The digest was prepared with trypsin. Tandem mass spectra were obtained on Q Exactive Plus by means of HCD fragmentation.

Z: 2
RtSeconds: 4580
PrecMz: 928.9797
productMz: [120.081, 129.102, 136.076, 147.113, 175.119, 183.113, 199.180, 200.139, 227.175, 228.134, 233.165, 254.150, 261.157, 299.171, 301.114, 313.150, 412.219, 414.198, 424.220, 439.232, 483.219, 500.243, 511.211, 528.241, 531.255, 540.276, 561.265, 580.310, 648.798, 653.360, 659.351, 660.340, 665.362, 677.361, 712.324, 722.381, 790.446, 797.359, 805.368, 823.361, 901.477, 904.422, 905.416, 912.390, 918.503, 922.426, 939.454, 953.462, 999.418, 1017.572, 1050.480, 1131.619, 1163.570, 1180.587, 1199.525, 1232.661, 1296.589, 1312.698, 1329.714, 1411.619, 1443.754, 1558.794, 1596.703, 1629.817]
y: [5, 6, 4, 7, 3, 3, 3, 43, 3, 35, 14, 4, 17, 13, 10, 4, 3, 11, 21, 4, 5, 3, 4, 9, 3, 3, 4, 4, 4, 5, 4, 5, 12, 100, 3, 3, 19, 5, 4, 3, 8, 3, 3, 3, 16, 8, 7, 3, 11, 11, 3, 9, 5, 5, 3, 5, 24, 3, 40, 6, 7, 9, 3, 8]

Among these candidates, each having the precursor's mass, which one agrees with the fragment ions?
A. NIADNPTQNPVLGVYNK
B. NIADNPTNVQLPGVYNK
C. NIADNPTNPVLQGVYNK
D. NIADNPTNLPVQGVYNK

Choice B, NIADNPTNVQLPGVYNK. b and y ions matched: 16 for A, 22 for B, 17 for C and 18 for D.

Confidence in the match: 99%
Ion assignments: 147.113 = y1, 261.157 = y2, 424.220 = y3, 580.310 = y5, 677.361 = y6, 790.446 = y7, 918.503 = y8, 1017.572 = y9, 1131.619 = y10, 1232.661 = y11, 1329.714 = y12, 665.362 = y12^2, 1443.754 = y13, 722.381 = y13^2, 1558.794 = y14, 1629.817 = y15, 228.134 = b2, 299.171 = b3, 414.198 = b4, 528.241 = b5, 939.454 = b9, 1180.587 = b11, 129.102 = y1-H2O, 660.340 = y6-NH3, 901.477 = y8-NH3, 1312.698 = y12-NH3, 511.211 = b5-NH3, 823.361 = b8-NH3, 922.426 = b9-NH3, 1050.480 = b10-NH3, 1163.570 = b11-NH3, 200.139 = a2, 500.243 = a5, 254.150 = internal-PGV, 301.114 = internal-ADN, 313.150 = internal-NPT, 412.219 = internal-PTNV, 531.255 = internal-PGVYN, 540.276 = internal-PTNVQ, 653.360 = internal-PTNVQL, 136.076 = immonium Y